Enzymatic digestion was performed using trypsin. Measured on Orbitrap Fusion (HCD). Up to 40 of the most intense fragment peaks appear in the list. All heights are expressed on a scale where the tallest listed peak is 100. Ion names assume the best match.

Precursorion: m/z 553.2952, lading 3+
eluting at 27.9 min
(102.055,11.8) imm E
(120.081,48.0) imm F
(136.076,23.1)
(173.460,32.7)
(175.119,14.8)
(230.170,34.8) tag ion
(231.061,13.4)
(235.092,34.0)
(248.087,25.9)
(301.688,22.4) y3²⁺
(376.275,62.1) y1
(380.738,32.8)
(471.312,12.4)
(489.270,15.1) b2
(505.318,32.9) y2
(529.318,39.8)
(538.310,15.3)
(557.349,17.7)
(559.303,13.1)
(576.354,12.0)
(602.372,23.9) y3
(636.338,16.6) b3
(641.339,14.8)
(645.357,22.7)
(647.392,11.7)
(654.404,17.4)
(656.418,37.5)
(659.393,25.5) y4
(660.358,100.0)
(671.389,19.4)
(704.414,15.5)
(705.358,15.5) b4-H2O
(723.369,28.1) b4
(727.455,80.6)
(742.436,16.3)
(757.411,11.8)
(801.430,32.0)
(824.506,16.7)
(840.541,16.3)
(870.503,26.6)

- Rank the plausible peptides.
    [+229.1629]-MQFSFEGPEK[+229.1629], 0.99